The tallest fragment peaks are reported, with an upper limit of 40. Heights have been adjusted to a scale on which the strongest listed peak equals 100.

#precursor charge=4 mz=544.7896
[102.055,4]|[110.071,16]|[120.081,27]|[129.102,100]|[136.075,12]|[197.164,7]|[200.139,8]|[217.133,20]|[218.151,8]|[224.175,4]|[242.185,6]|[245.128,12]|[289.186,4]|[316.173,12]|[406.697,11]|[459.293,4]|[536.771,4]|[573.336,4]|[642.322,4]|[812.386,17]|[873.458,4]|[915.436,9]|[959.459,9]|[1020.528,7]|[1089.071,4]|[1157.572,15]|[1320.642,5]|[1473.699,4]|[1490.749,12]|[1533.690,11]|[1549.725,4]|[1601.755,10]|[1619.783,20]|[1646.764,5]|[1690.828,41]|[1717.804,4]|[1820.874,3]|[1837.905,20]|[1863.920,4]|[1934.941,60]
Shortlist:
1) KLPFAEGLYHFYHNGLAKA (confidence 0.99)
Elemental formula: C105H150N26O25 | Precursor mass error: +1.3 ppm | Share of listed intensity explained: 64% | Order taken from the database: K1-L2, G7-L8, Y12-H13, G15-L16, K18-A19
Peak identities:
102.055,imm(E)
110.071,imm(H)
120.081,imm(F)
136.075,imm(Y)
200.139,y2-H2O
217.133,PF-CO internal
218.151,y2
224.175,b2-H2O
242.185,b2
245.128,PF internal
289.186,y3
459.293,y5
573.336,y6
873.458,y8
959.459,y17-NH3++
1020.528,y9
1157.572,y10
1320.642,y11
1473.699,y13-NH3
1490.749,y13
1601.755,y14-H2O
1619.783,y14
1690.828,y15
1717.804,b14
1820.874,y16-NH3
1837.905,y16
1934.941,y17

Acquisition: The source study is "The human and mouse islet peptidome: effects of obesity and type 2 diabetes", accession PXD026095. Species in the dataset: Homo sapiens and Mus musculus. The peptides went into the measurement without being digested by a protease. Instrument used: Q Exactive.